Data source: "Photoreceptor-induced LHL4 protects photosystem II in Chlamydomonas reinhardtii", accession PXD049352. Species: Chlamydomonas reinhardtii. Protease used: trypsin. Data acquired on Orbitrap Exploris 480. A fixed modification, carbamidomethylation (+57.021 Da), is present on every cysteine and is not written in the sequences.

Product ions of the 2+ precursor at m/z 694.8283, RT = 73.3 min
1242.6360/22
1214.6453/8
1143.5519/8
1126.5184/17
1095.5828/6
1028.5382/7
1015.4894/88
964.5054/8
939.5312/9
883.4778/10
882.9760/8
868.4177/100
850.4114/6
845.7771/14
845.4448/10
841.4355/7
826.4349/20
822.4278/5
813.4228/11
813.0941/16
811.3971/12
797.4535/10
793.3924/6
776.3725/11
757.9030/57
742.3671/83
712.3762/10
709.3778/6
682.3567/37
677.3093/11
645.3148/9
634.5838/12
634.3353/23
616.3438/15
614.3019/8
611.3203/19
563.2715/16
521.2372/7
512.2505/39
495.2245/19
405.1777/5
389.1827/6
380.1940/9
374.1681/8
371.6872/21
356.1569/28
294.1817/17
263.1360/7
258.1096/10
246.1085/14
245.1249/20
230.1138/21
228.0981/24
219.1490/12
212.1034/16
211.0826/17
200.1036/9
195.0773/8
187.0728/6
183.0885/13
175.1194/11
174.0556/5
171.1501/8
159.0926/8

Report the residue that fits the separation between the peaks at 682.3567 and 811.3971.
Observed difference: 129.0404. Matching residue: glutamate (E). Residue mass: 129.0426.

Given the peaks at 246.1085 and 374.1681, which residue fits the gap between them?
The match is glutamine (Q): gap 128.0596, residue mass 128.0586.

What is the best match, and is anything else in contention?
SGTQFGEAVW(diox)FK
Assignment confidence: 90%

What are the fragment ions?
868.4177 y7
1015.4894 y8
512.2505 y3
682.3567 y5
356.1569 b4-H2O
228.0981 b3-H2O
230.1138 int. TQ
611.3203 y4
495.2245 y3-NH3
294.1817 y2
1126.5184 y9-NH3
212.1034 int. TQ-H2O
563.2715 y9-H2O++
246.1085 b3
811.3971 y6
258.1096 int. GEA
374.1681 b4
159.0926 immonium W
1143.5519 y9
521.2372 b5
850.4114 y7-H2O
187.0728 int. GE
793.3924 y6-H2O
389.1827 int. AVW(diox)
405.1777 int. FGEA

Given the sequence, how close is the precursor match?
Error in ppm: +0.9 (calculated m/z 694.8277).